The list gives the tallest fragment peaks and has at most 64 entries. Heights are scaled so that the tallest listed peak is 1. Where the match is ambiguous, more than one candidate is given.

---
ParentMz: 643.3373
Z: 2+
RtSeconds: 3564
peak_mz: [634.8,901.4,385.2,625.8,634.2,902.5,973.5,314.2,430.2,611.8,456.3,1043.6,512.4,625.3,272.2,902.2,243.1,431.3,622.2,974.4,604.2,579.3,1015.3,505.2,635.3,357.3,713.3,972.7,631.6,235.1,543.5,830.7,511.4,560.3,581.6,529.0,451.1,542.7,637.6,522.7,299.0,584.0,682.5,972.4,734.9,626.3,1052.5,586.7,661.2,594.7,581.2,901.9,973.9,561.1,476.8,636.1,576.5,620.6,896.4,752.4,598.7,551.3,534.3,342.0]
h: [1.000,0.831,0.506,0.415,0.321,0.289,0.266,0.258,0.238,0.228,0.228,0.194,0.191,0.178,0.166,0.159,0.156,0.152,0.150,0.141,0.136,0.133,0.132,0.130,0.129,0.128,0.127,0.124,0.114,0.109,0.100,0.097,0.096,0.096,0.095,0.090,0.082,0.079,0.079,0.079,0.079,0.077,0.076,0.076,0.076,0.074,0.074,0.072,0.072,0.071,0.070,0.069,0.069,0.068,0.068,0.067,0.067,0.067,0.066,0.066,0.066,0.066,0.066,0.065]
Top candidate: LEAAPSLVDGSAR
ID confidence: high, 99%
Mods: none
Elemental formula: C54H92N16O20
Calculated mass: 1284.6674 Da
Precursor error: -5.7 ppm
Share of listed intensity explained: 37%
Species: Prymnesium parvum
Order not fixed by the main ion series: P5-L7, G10-R13
Peaks accounted for: 634.8 (p-H2O++), 901.4 (y9), 385.2 (b4), 314.2 (b3), 1043.6 (y11), 243.1 (b2), 604.2 (y6), 505.2 (y5), 357.3 (a4), 682.5 (b7), 972.4 (y10), 586.7 (y12++), 896.4 (b9), 551.3 (b6-H2O)

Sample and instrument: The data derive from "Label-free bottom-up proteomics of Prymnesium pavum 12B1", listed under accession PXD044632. Material from Prymnesium parvum was analysed. The enzyme used for digestion was trypsin. The instrument in this experiment was Orbitrap Fusion; ions were fragmented by CID. Fragments were measured at unit resolution, so match them within 0.5 m/z.